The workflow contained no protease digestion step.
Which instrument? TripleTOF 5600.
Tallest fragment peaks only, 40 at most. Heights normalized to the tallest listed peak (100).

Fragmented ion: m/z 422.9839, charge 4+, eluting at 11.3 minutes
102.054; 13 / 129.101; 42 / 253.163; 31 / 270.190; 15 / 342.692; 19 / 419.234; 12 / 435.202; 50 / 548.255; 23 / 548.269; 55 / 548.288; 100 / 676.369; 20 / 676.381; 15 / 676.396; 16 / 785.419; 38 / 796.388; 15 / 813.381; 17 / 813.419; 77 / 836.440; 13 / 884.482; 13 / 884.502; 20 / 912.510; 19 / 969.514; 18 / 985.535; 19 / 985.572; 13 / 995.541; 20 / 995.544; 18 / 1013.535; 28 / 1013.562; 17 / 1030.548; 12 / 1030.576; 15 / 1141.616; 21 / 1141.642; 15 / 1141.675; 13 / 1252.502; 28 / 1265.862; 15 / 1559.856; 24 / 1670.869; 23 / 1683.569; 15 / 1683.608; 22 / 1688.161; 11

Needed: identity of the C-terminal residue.
The residue is glutamate (E).

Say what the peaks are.
548.288 -> y4 | 813.419 -> b6 | 435.202 -> y3 | 785.419 -> a6 | 1013.535 -> b8 | 1559.856 -> y12 | 995.541 -> b8-H2O | 985.535 -> a8 | 342.692 -> b5^2+ | 1141.642 -> b9 | 270.190 -> internal RL | 796.388 -> b6-NH3 | 676.381 -> y5 | 102.054 -> a1

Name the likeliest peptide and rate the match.
ERLREEVTKLRME (confidence 0.99)

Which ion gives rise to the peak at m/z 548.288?
The identity of the m/z 548.288 peak is y4: the last 4 residues (LRME), charge 1+.